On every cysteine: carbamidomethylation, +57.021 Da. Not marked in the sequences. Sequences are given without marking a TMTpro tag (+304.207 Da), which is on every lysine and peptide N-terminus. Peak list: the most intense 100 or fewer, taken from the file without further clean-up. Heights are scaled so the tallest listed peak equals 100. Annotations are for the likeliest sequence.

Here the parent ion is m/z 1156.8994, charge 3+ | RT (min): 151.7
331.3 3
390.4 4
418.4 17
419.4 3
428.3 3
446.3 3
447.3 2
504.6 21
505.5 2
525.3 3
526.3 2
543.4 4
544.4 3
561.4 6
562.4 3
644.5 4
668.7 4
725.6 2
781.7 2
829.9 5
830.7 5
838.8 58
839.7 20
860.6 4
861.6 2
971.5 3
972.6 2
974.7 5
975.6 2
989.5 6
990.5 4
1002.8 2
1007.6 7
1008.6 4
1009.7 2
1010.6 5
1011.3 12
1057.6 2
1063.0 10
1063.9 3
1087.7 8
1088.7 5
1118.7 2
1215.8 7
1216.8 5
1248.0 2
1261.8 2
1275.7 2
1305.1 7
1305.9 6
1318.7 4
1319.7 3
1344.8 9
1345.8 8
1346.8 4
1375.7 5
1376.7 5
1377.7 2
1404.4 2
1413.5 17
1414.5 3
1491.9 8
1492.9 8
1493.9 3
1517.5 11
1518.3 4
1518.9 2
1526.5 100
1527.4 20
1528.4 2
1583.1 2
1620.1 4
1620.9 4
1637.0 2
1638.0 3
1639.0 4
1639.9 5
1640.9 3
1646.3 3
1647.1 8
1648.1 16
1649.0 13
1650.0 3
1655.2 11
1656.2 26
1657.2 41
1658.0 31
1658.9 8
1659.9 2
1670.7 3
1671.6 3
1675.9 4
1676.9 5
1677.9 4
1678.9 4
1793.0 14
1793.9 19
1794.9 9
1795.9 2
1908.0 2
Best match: no reliable match
Measured neutral mass: 3467.676 Da

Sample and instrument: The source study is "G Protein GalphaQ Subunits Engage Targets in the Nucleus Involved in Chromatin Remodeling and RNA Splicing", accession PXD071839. Derived from Homo sapiens. Experimental condition: strain: HEK293A; material: cells; extract: streptavidin pulldown of biotinylated proteins; multiplexed conditions: Galphaq(Q209L)-TurboID, Galphaq(wild type)-TurboID, TurboID-CaaX control. The peptides result from digestion with trypsin. Setup: Orbitrap Fusion, CID. Low-resolution MS/MS; allow 0.5 m/z on fragment masses.